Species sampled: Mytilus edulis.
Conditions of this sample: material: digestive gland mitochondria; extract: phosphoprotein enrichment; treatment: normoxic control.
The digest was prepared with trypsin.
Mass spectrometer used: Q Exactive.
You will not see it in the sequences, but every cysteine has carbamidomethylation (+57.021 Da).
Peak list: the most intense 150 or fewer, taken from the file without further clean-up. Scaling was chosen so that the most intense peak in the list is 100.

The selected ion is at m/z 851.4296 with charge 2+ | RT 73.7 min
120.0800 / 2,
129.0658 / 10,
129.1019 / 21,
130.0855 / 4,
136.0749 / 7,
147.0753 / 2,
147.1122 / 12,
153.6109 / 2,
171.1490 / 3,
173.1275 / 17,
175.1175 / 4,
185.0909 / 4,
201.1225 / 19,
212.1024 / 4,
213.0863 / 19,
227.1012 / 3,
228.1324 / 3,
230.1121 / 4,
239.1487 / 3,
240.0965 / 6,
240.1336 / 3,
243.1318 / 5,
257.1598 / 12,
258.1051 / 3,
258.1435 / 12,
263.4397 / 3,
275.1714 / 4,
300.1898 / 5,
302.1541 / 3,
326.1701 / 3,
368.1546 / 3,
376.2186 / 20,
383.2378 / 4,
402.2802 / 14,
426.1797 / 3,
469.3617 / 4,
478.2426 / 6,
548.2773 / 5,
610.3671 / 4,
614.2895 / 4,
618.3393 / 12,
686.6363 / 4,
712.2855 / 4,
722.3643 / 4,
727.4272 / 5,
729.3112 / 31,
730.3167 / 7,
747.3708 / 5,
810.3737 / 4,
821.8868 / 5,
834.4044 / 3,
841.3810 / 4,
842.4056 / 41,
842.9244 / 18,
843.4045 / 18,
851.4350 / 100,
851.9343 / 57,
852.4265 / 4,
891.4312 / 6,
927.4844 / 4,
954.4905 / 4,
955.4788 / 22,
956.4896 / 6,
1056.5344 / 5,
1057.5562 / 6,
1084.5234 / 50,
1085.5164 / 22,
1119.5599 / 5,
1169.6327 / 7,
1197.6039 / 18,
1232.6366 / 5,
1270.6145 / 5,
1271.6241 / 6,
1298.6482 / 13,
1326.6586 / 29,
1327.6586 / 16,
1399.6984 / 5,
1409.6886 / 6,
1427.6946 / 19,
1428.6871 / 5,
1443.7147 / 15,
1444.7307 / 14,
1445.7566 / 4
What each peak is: 147.1122 y1 | 275.1714 y2 | 376.2186 y3 | 618.3393 y5 | 614.2895 b5 | 729.3112 b6 | 842.4056 b7 | 955.4788 b8 | 478.2426 b8²⁺ | 1084.5234 b9 | 1197.6039 b10 | 1326.6586 b11 | 1427.6946 b12 | 129.1019 y1-H2O | 130.0855 y1-NH3 | 257.1598 y2-H2O | 258.1435 y2-NH3 | 1399.6984 y12-H2O | 712.2855 b6-NH3 | 1409.6886 b12-H2O | 927.4844 a8 | 1056.5344 a9 | 1298.6482 a11 | 842.9244 p-NH3²⁺ | 851.4350 p²⁺ | 212.1024 internal-TQ-H2O | 230.1121 internal-TQ | 243.1318 internal-IE | 730.3167 b6+i | 843.4045 b7+i | 851.9343 p²⁺+i | 956.4896 b8+i | 1327.6586 b11+i | 1428.6871 b12+i
Match: RQAEEDLIELETQK
Posterior probability: 90%
Modified residues: none
Chemical formula: C71H120N20O28
Matched intensity: 67%
Bond coverage: 9 of 13
Protein: Small ribosomal subunit protein mS26 (MEDL_19207, A0A8S3R9F0)
Taxon: Mytilus edulis
Residues whose order the peaks leave open: R1-E5